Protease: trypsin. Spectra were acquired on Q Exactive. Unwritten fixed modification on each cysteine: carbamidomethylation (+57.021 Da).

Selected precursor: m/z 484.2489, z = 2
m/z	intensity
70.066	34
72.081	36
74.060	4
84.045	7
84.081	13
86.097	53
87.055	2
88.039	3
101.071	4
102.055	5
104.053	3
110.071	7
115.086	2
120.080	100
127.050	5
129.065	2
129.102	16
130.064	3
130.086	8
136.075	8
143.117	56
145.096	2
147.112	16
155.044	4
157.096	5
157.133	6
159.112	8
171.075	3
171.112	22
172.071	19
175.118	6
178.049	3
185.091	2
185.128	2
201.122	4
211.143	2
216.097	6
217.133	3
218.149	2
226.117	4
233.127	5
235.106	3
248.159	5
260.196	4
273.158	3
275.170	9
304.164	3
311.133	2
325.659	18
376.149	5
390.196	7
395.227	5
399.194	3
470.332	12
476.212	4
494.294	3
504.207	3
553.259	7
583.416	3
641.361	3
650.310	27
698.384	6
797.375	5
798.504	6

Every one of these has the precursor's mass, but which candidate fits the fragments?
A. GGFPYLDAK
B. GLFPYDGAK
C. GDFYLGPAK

Best fit: B
Tally of matched b and y ions: 2 for A, 10 for B and 2 for C.

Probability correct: 0.99
Peak labels: F immonium 120.080; a2 143.117; L/I immonium 86.097; P immonium 70.066; y6 650.310; b2 171.112; y6++ 325.659; y1 147.112; y1-H2O 129.102; K-NH3 immonium 84.081; y3 275.170; y1-NH3 130.086; Y immonium 136.075; y5 553.259; y4 390.196; int. PYD 376.149; y7 797.375; y2-NH3 201.122; int. GA-CO 101.071; D immonium 88.039; y7++ 399.194; int. PYDGA 504.207; int. GA 129.065; y2 218.149